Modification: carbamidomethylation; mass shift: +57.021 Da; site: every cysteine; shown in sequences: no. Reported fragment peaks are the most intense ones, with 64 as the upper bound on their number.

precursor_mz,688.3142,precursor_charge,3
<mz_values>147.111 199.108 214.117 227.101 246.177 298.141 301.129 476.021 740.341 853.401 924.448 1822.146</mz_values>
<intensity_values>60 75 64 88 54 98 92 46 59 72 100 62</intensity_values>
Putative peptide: MPEAVEEESHALSYDEVK
Probability: 0.60
Fragment ions: 147.11 [y1] | 246.18 [y2] | 298.14 [int(PEA)] | 740.34 [y6] | 853.40 [y15²⁺]

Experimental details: The origin of the sample is Streptococcus pneumoniae TIGR4. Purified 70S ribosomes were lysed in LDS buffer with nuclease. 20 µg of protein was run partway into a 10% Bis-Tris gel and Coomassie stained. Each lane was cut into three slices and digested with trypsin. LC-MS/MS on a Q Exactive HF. Sample conditions: strain: TIGR4; material: purified 70S ribosome; genotype: wild type; extract: in-gel trypsin digest, three gel slices. The peptides come from proteins digested with trypsin. The mass spectrometer was Q Exactive HF.